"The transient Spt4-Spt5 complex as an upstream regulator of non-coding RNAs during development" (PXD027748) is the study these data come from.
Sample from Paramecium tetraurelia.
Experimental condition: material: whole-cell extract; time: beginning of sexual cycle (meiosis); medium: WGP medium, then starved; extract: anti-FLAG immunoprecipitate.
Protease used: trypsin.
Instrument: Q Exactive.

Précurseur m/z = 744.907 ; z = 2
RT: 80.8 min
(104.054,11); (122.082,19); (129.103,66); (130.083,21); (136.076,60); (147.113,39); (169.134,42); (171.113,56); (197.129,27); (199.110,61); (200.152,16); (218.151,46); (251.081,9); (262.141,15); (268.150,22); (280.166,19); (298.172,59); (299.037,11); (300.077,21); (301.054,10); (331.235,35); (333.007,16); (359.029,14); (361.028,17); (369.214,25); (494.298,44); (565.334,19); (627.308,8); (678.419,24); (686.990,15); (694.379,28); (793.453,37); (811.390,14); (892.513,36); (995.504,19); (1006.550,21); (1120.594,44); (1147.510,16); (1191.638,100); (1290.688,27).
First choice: TPVANNVDLAYLAK
Match probability: 99%
Modified residues: none
Calculated monoisotopic mass: 1487.7984 Da
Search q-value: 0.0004
Order not fixed by the main ion series: none
Labelled peaks: 147.113 is y1 | 218.151 is y2 | 331.235 is y3 | 494.298 is y4 | 565.334 is y5 | 678.419 is y6 | 793.453 is y7 | 892.513 is y8 | 1006.550 is y9 | 1120.594 is y10 | 1191.638 is y11 | 1290.688 is y12 | 694.379 is y13++ | 199.110 is b2 | 298.172 is b3 | 369.214 is b4 | 811.390 is b8 | 995.504 is b10 | 129.103 is y1-H2O | 280.166 is b3-H2O | 171.113 is a2 | 169.134 is internal PV-CO | 197.129 is internal PV | 136.076 is imm(Y)